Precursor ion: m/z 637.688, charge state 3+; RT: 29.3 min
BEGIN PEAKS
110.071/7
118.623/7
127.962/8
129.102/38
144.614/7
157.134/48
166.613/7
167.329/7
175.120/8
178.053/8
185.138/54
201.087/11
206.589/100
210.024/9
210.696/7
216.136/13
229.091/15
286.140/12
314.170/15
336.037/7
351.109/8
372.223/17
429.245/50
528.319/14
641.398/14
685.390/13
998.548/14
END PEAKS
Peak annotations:
ion	m/z
y4	372.223
y5 +G	429.245
y6 +V	528.319
y7 +I	641.398
y10 +EEV	998.548
y14 2+	685.390
b3 +IAE	314.170
y1-H2O	129.102
a2	157.134
int VEG	286.140
Call: IAEVEGVSKEEVIVGPGAK - 90%
Mods: none; Elemental formula: C84H143N21O29; Calculated mass: 1910.0361 Da; Explained intensity: 45%; Bond coverage: 7 of 18; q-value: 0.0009; Source protein: Aminotransferase (PF1702, Q8U097); Location: 61-79; Protein's organism: Pyrococcus furiosus; Residues the ladder does not order: I1-E3, V4-E5, G6-K9, E10-V12, P16-K19

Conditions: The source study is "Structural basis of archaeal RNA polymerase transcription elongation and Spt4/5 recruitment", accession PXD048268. Taxonomy: Pyrococcus furiosus. Recorded for this sample: material: His-tag affinity eluate from cell lysate; genotype: His-tagged rpoD (RNA polymerase subunit D); treatment: pulldown bait: His-tagged RNA polymerase; time: 12 hours growth; medium: half-strength SME with yeast extract, peptone, pyruvate; setting: 95 °C, anaerobic. The digesting enzyme was trypsin. These spectra were measured on Q Exactive HF.